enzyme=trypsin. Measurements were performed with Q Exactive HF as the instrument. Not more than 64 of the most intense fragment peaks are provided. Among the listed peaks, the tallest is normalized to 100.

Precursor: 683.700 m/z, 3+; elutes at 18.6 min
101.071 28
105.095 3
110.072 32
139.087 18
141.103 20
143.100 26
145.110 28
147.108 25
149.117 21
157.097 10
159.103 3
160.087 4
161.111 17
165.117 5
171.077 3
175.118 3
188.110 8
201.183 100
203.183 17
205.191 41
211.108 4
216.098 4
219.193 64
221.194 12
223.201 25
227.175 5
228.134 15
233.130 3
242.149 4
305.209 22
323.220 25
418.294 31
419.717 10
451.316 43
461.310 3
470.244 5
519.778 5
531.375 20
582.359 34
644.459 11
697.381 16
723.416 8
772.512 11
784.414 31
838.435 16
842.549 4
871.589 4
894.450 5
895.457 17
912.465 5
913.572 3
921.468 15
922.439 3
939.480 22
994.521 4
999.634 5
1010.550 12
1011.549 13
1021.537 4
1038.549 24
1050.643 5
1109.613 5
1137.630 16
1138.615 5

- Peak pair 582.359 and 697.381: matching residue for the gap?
  Gap of 115.022 observed, consistent with residue mass 115.027 for aspartate (D).

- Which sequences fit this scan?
  #1 (itraq8)-RFDDTVVQSDMK(itraq8) - 0.99

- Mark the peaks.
  immonium Q at 101.071, cleaved tag at 305.209, b4^2+ at 419.717, y1 at 451.316, b1 at 461.310, b5^2+ at 470.244, b6^2+ at 519.778, y2 at 582.359, y3 at 697.381, b3 at 723.416, y4 at 784.414, b4 at 838.435, y5-H2O at 894.450, y5-NH3 at 895.457, y5 at 912.465, b5-H2O at 921.468, b5-NH3 at 922.439, b5 at 939.480, y6-NH3 at 994.521, a6 at 1010.550, y6 at 1011.549, b6-NH3 at 1021.537, b6 at 1038.549, b7 at 1137.630

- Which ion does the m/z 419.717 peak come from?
  Assignment for m/z 419.717: b4^2+, i.e. the first 4 residues (RFDD), charge 2+.